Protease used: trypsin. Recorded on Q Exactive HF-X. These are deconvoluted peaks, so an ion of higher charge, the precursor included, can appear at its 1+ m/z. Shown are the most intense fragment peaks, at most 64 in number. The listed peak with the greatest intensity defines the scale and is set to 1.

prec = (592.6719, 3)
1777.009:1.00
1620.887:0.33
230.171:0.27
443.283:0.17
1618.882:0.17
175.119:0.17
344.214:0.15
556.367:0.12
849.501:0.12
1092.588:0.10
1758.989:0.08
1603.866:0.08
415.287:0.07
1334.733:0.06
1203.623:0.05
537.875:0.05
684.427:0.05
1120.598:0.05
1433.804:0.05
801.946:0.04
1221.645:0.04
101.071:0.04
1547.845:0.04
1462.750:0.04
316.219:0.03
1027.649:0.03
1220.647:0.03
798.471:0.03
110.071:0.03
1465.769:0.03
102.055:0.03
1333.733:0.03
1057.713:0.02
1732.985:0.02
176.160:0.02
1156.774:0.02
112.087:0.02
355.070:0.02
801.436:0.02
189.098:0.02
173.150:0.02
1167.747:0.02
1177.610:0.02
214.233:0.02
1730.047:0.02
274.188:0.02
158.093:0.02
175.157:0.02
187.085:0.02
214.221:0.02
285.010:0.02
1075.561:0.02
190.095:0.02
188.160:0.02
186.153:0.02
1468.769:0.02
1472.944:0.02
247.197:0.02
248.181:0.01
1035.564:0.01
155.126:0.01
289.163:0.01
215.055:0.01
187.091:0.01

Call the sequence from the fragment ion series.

Precursor m/z = 592.6719, charge = 3+, neutral mass = 1774.994 Da.

y-ion series, C-terminus onward, starting at 19.018 (water plus a proton):
y1 175.119: +156.101 = R
y ion 849.501: +674.382 = an unread stretch
y ion 1035.564: +186.063 = a mass that would fit W, or A + D, or E + G
y ion 1092.588: +57.024 = G
y ion 1220.647: +128.059 = Q
y ion 1333.733: +113.086 = L/I
The gap from the last y ion to the whole peptide (MH+) is 442.27, which corresponds to a mass that would fit G + R, or N + V, after taking off the terminal +229.16

b series, N-terminal end first, starting from the mass of a proton (1.007):
b1 344.214: +343.207 = N with the terminal +229.16
b2 443.283: +99.069 = V
b3 556.367: +113.084 = L/I
b4 684.427: +128.060 = Q
b ion 798.471: +114.044 = possibly N, or G + G

Given the precursor mass, the b ion at 798.471 and the y ion at 1035.564 break bonds that are 57.03 apart: G
Given the precursor mass, the b ion at 798.471 and the y ion at 849.501 break bonds that are 129.04 apart: E

Combined: [TMT6plex]-NVLQGGE[gap 674.382]R. These steps give only the mass of each gap. L stands for leucine or isoleucine, which have the same mass.

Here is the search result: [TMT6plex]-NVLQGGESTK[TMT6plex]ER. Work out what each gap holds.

674.382 = STK[TMT6plex]E (calculated 674.380)
The peptide's calculated mass is 1774.994 Da.

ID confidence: 0.99
Ion assignments: 101.071 imm. Q | 102.055 imm. E | 112.087 imm. R-NH3 | 158.093 y1-NH3 | 175.119 y1 | 230.171 intact tag | 316.219 a1 | 344.214 b1 | 415.287 a2 | 443.283 b2 | 556.367 b3 | 684.427 b4 | 798.471 b6 | 849.501 y5 | 1035.564 y7 | 1075.561 y8-NH3 | 1092.588 y8 | 1203.623 y9-NH3 | 1220.647 y9 | 1221.645 y9 13C | 1333.733 y10